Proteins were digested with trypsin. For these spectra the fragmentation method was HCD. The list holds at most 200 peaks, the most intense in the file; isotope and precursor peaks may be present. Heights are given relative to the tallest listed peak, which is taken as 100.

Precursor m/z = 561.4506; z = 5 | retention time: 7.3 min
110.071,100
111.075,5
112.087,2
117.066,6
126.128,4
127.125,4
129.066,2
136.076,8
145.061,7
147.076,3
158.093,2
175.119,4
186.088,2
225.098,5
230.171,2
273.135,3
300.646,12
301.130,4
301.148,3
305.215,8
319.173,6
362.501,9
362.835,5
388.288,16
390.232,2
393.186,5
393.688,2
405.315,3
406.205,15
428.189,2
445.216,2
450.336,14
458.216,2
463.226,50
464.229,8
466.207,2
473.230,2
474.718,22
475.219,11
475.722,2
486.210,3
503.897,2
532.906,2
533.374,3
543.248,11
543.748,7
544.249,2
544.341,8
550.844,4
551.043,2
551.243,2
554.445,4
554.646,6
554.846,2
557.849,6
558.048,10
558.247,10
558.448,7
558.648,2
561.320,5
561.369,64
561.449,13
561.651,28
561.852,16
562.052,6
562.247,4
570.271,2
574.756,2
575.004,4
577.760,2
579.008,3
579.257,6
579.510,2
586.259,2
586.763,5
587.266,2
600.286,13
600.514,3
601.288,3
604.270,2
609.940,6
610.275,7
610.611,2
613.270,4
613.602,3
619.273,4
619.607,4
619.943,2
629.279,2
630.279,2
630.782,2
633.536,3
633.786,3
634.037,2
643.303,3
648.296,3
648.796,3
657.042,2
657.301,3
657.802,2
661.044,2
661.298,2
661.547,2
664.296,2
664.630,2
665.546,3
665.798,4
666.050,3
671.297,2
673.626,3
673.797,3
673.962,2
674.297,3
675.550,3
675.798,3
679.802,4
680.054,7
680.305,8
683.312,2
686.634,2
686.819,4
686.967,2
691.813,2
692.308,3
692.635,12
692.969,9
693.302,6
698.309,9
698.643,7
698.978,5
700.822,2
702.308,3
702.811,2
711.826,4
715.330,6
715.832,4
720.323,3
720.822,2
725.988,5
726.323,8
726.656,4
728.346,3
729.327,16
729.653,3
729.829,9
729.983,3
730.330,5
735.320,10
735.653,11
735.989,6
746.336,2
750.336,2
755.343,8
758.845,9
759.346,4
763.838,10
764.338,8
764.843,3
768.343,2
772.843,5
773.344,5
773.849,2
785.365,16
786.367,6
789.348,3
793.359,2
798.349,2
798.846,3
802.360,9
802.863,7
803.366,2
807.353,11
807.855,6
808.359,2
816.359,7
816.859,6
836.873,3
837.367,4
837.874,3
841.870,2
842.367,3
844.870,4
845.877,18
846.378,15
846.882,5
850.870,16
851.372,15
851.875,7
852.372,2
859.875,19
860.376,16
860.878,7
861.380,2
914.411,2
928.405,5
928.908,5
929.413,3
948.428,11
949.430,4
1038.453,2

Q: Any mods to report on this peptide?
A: No, none.

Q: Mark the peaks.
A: y1 +R (175.119); y3 +GS (319.173); y4 +S (406.205); y5 +G (463.226); y6 +H (600.286); y6++ (300.646); y7 +Q (728.346); y8 +G (785.365); y8++ (393.186); y9 +Y (948.428); y9++ (474.718); y10++ +H (543.248); y10+++ (362.501); y11++ +S (586.763); y12++ +S (630.279); y13++ +S (673.797); y14++ +G (702.308); b2 +SG (145.061); b8 (789.348); b9++ +R (473.230); b11++ +HG (570.271); b13++ +SS (657.301); b14++ +S (700.822); b15++ +G (729.327); b16++ +S (772.843); b17++ +S (816.359); b18++ +S (859.875); b19++ +H (928.405); b19+++ (619.273); b20+++ +Y (673.626); b21++ +G (1038.453); b21+++ (692.635); b22+++ +Q (735.320); y1-NH3 (158.093); y5-H2O (445.216); y8-NH3 (768.343); y9-NH3++ (466.207); y11-H2O++ (577.760); b6-NH3 (586.259); b13-H2O++ (648.296); b14-H2O++ (691.813); b14-NH3++ (692.308); b15-H2O++ (720.323); b16-H2O++ (763.838); b17-H2O++ (807.353); b18-H2O++ (850.870); a2 (117.066); parent-H2O^5 (557.849); parent-NH3^5 (558.048); parent^5 (561.449); GQ internal (186.088); SH internal (225.098); HY-CO internal (273.135); HY internal (301.130); HYGQ internal (486.210); imm(H) (110.071); imm(R-NH3) (112.087); imm(Y) (136.076); reporter ion (126.128); reporter ion (127.125); imm(H) isotope (111.075); y6++ isotope (301.148); y10+++ isotope (362.835); y8++ isotope (393.688); y5 isotope (464.229); y9++ isotope (475.219); y9++ 2nd isotope (475.722); y10++ isotope (543.748); y10++ 2nd isotope (544.249); parent-NH3^5 isotope (558.247); parent-NH3^5 2nd isotope (558.448); parent-NH3^5 3rd isotope (558.648); parent^5 isotope (561.651); parent^5 2nd isotope (561.852); parent^5 3rd isotope (562.052); y11++ isotope (587.266); y6 isotope (601.288); b19+++ isotope (619.607); b19+++ 2nd isotope (619.943); y12++ isotope (630.782); b13-H2O++ isotope (648.796); b13++ isotope (657.802); b20+++ isotope (673.962); b20+++ 2nd isotope (674.297); b21+++ isotope (692.969); b21+++ 2nd isotope (693.302); y14++ isotope (702.811); b15-H2O++ isotope (720.822); b15++ isotope (729.829); b15++ 2nd isotope (730.330); b22+++ isotope (735.653); b22+++ 2nd isotope (735.989); b16-H2O++ isotope (764.338); b16-H2O++ 2nd isotope (764.843); b16++ isotope (773.344); b16++ 2nd isotope (773.849); y8 isotope (786.367); b17-H2O++ isotope (807.855); b17-H2O++ 2nd isotope (808.359); b17++ isotope (816.859); b18-H2O++ isotope (851.372); b18-H2O++ 2nd isotope (851.875); b18-H2O++ 3rd isotope (852.372); b18++ isotope (860.376); b18++ 2nd isotope (860.878); b18++ 3rd isotope (861.380); b19++ isotope (928.908); b19++ 2nd isotope (929.413); y9 isotope (949.430)

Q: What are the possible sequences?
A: SGQSSRGERHGSSSGSSSHYGQHGSGSR
ID confidence: confident, 99%
Other possibilities: none found

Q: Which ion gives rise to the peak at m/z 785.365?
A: That peak, m/z 785.365, is y8: the last 8 residues (GQHGSGSR), charge 1+.

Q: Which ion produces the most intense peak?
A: Assignment for m/z 110.071: imm(H), i.e. the immonium ion of histidine.